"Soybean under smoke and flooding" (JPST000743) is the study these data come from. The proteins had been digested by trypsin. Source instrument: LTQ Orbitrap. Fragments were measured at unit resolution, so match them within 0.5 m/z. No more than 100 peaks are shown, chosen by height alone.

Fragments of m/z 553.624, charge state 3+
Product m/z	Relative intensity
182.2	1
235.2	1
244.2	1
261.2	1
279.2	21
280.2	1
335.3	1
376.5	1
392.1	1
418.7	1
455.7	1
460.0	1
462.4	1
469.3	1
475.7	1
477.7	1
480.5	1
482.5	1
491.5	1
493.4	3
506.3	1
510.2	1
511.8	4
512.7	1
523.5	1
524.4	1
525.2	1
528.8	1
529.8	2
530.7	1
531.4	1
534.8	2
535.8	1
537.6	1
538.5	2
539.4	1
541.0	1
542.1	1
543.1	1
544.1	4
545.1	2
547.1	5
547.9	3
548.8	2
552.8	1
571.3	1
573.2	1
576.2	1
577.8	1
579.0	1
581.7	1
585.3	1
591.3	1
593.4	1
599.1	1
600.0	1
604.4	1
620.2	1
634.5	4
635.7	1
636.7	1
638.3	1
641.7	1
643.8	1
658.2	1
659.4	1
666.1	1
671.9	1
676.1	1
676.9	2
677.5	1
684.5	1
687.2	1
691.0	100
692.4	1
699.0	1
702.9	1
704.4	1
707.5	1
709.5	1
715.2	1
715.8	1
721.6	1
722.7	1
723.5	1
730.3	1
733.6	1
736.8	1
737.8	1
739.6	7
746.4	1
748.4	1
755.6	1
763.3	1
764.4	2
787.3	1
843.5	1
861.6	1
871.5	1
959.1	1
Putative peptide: LFILDHHDYLIPY
Confidence in the match: leaning
Observed mass: 1657.850 Da
Fragment matches: y2 = 279.2; b12+++ = 493.4; b11++ = 691.0